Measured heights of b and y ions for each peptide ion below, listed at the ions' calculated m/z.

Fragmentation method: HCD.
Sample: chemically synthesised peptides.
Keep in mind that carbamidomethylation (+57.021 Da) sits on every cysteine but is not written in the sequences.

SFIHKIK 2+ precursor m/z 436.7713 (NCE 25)
147.113	250	y1
235.108	659	b2
260.197	120	y2
263.179	70	y4^2
319.721	470	y5^2
348.192	50	b3
388.292	260	y3
393.255	250	y6^2
485.251	140	b4
525.351	869	y4
613.346	210	b5
638.435	999	y5
726.430	320	b6
785.503	20	y6

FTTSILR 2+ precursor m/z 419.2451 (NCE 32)
175.119	180	y1
249.123	90	b2
288.203	80	y2
401.287	110	y3
488.319	330	y4
589.367	999	y5
690.414	420	y6

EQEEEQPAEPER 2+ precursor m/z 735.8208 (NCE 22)
175.119	30	y1
258.108	120	b2
387.151	100	b3
401.214	809	y3
516.194	70	b4
530.257	120	y4
601.294	40	y5
607.270	30	y10^2
645.236	70	b5
671.299	10	y11^2
698.347	999	y6
773.295	170	b6
826.405	170	y7
941.385	20	b8
955.448	90	y8
1070.427	120	b9
1084.491	60	y9
1213.533	90	y10

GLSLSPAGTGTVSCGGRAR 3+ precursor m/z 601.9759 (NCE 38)
171.113	190	b2
175.119	120	y1
246.156	40	y2
258.145	190	b3
458.261	30	b5
482.243	20	y9^2
510.754	60	y10^2
516.300	20	y5
561.278	70	y11^2
589.788	270	y12^2
625.307	300	y13^2
673.833	999	y14^2
676.331	30	y6
717.349	579	y15^2
763.363	70	y7
773.891	100	y16^2
817.407	180	y17^2
862.431	30	y8
1020.500	30	y10
1178.569	20	y12

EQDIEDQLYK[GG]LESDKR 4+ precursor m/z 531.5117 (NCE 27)
152.111	10	y2^2
175.119	30	y1
253.140	30	y4^2
258.108	40	b2
303.214	200	y2
317.661	20	y5^2
373.135	70	b3
374.203	30	y6^2
384.872	70	y8^3
418.241	20	y3
422.566	60	y9^3
465.253	20	y10^3
486.219	100	b4
495.272	240	y7^2
503.595	100	y11^3
505.273	120	y4
546.609	140	y12^3
576.804	999	y8^2
615.262	60	b5
622.646	110	y14^3
633.346	599	y9^2
697.375	200	y10^2
730.289	40	b6
754.889	310	y11^2
819.410	470	y12^2
858.348	50	b7
989.537	30	y7

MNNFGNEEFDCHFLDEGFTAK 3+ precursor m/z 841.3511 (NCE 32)
147.113	410	y1
218.150	360	y2
246.091	999	b2
319.198	340	y3
360.134	589	b3
466.266	110	y4
523.287	310	y5
582.788	170	y10^2
652.330	559	y6
662.803	230	y11^2
720.317	110	y12^2
767.357	360	y7
858.372	160	y14^2
880.441	480	y8
922.893	260	y15^2
979.915	110	y16^2
1008.426	649	y17^2
1027.510	420	y9
1081.960	270	y18^2
1138.981	150	y19^2
1164.568	290	y10
1324.599	270	y11
1439.626	140	y12

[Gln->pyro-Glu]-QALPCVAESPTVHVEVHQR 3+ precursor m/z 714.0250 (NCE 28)
175.119	46	y1
296.160	23	b3
303.178	23	y2
393.213	46	b4
440.236	46	y3
452.741	93	y7^2
502.275	23	y8^2
539.305	46	y4
553.244	46	b5
601.325	232	y10^2
644.841	372	y11^2
652.312	23	b6
668.347	139	y5
709.363	279	y12^2
744.881	999	y13^2
767.416	116	y6
794.416	581	y14^2
874.431	232	y15^2
904.475	163	y7
922.957	325	y16^2
1201.644	46	y10

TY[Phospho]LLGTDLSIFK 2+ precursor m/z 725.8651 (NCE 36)
147.113	80	y1
294.181	160	y2
345.085	999	b2
407.265	80	y3
458.169	350	b3
494.297	100	y4
571.253	20	b4
607.381	80	y5
722.408	40	y6
823.456	40	y7
880.477	270	y8
993.562	150	y9
1106.646	90	y10

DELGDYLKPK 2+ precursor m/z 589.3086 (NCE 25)
147.113	30	y1
244.166	539	y2
245.077	999	b2
358.161	160	b3
372.261	150	y3
382.221	10	y6^2
410.732	40	y7^2
415.182	50	b4
467.274	659	y8^2
485.345	80	y4
530.209	70	b5
531.795	120	y9^2
648.408	150	y5
693.273	80	b6
763.435	100	y6
806.357	110	b7
820.456	609	y7
933.540	260	y8
934.452	20	b8

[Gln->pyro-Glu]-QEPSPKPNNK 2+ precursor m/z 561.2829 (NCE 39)
147.113	120	y1
241.082	110	b2
261.156	150	y2
300.677	10	y5^2
338.135	80	b3
349.203	190	y6^2
375.199	80	y3
392.719	100	y7^2
425.167	50	b4
441.246	190	y8^2
472.251	999	y4
600.346	100	y5
697.399	410	y6
784.431	150	y7
861.410	30	b8
881.484	60	y8
975.453	20	b9

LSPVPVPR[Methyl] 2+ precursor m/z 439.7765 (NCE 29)
189.135	40	y1
201.123	60	b2
241.658	150	y4^2
286.187	40	y2
291.192	20	y5^2
339.719	50	y6^2
482.309	999	y4
581.377	40	y5
678.430	210	y6

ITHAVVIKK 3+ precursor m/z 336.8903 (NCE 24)
147.113	210	y1
215.139	80	b2
275.208	140	y2
388.292	200	y3
397.766	450	y7^2
423.235	100	b4
448.290	999	y8^2
487.360	140	y4
522.303	140	b5
621.372	90	b6
657.466	260	y6